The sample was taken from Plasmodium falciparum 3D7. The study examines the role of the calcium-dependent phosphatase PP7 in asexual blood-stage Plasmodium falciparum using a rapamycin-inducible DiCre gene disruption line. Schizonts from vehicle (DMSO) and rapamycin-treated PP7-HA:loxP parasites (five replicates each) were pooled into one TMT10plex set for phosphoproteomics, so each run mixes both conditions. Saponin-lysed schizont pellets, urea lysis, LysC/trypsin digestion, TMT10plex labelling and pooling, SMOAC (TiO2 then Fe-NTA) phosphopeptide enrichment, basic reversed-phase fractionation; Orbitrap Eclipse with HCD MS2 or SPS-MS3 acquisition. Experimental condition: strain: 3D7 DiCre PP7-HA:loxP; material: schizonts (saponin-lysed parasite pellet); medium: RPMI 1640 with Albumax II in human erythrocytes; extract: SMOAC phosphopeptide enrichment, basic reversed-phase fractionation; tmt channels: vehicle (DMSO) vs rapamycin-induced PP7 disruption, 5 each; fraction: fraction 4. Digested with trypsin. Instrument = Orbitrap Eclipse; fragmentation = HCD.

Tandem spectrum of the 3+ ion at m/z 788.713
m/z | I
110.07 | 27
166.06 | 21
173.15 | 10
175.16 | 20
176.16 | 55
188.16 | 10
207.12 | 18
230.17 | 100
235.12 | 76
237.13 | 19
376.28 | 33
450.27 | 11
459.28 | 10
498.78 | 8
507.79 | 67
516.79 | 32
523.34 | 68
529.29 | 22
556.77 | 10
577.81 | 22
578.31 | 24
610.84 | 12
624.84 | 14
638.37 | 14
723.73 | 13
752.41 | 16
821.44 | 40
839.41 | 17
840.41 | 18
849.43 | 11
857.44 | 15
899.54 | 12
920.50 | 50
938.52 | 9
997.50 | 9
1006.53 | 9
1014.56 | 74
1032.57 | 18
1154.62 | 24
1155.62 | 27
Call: [+229.1629]-S[+79.9663]K[+229.1629]QDDPHVS[+79.9663]NDFK[+229.1629]
Assignment confidence: almost certain, 99%
Monoisotopic mass: 2363.1168 Da
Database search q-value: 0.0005
Stretches of unproven order: S1-D5, P6-S9
Labelled peaks: cleaved tag 230.17, internal PH 235.12, b(5)-H3PO4+ 1014.56, y(2)+ 523.34, b(5)-H3PO4++ 507.79, y(6)-H3PO4+ 920.50, y(5)-H3PO4+ 821.44, y(1)+ 376.28, y(8)-H3PO4+ 13C 1155.62, imm. H 110.07, y(8)-H3PO4+ 1154.62, y(8)-H3PO4++ 13C 578.31, y(8)-H3PO4++ 577.81, y(7)-H3PO4++ 529.29, internal HV 237.13, internal PH-CO 207.12, y(4)+ 752.41, b(7)-H3PO4++ 624.84, y(3)+ 638.37, b(4)-H3PO4+ 899.54, b(4)-H3PO4++ 450.27, b(5)++ 556.77